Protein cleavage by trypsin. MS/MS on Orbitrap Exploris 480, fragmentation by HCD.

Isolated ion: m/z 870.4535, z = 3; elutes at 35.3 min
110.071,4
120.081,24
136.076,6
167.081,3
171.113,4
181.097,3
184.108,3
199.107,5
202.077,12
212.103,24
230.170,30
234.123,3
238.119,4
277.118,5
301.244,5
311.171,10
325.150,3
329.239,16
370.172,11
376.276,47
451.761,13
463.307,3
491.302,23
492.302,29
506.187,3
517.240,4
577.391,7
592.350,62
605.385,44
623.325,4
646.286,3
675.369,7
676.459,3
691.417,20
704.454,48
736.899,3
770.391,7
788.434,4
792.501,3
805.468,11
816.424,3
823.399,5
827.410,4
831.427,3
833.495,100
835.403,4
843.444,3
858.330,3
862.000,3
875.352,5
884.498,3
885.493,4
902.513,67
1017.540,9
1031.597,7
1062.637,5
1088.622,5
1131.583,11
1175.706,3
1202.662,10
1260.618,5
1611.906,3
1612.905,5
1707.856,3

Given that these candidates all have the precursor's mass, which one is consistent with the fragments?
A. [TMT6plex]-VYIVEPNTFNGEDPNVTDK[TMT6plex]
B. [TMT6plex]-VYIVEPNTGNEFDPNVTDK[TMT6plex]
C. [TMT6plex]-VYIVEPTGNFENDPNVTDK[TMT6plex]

Choice C, [TMT6plex]-VYIVEPTGNFENDPNVTDK[TMT6plex].

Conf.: almost certain
Assignments: 376.276 [y1] | 491.302 [y2] | 592.350 [y3] | 691.417 [y4] | 805.468 [y5] | 902.513 [y6] | 451.761 [y6++] | 1017.540 [y7] | 1131.583 [y8] | 1260.618 [y9] | 329.239 [b1] | 492.302 [b2] | 605.385 [b3] | 704.454 [b4] | 833.495 [b5] | 1031.597 [b7] | 1088.622 [b8] | 1202.662 [b9] | 1707.856 [b13] | 788.434 [y5-NH3] | 884.498 [y6-H2O] | 885.493 [y6-NH3] | 301.244 [a1] | 577.391 [a3] | 676.459 [a4] | 171.113 [int. PT-CO] | 181.097 [int. PT-H2O] | 184.108 [int. PN-CO] | 199.107 [int. PT] | 212.103 [int. PN] | 277.118 [int. FE] | 311.171 [int. PNV] | 370.172 [int. PTGN] | 506.187 [int. FEND] | 517.240 [int. PTGNF] | 646.286 [int. PTGNFE] | 120.081 [F immonium] | 136.076 [Y immonium] | 230.170 [cleaved tag]